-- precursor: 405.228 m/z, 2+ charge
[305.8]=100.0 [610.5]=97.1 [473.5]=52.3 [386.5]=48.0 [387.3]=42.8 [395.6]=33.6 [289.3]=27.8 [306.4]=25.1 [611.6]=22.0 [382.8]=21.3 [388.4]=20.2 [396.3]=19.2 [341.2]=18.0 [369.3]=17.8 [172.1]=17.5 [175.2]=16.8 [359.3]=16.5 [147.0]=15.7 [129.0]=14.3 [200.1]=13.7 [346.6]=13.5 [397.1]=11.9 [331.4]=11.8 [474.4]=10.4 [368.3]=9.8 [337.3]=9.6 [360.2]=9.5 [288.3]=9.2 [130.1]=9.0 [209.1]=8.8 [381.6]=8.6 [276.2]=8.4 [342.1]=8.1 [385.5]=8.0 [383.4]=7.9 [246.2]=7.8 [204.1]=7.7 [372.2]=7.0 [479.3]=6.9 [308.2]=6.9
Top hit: [Carbamidomethyl]-AAHAAGVR (confidence 85%) or none of these (confidence 15%)
Mods: carbamidomethylation on the N-terminus
Chemical formula: C33H56N14O10
Calculated monoisotopic mass: 808.4304 Da
Bond coverage: 5 of 7
Protein match: Uridine phosphorylase 1 (Upp1, P52624)
Location: 239-246
Species: Mus musculus
Neutral mass: 808.441 Da
Peak identities: y1 175.2; y3 331.4; y5 473.5; y6 610.5; y6++ 305.8; b1 129.0; b2 200.1; b3 337.3; b5 479.3; a2 172.1; y5 iso1 474.4; y6 iso1 611.6

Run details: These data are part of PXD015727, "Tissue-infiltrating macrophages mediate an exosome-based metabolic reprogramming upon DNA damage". Source species: Mus musculus. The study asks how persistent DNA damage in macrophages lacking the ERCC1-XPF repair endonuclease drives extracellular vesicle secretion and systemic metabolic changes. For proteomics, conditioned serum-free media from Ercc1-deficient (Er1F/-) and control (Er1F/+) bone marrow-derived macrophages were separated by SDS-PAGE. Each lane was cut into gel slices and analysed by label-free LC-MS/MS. Sample details: run type: fraction series; material: bone marrow-derived macrophage conditioned medium; medium: serum-free medium; time: 24 hours culture; extract: SDS-PAGE gel slices, in-gel trypsin digest. Peptides were produced with trypsin as the protease. Source instrument: LTQ Orbitrap. Fragments were measured at unit resolution, so match them within 0.5 m/z.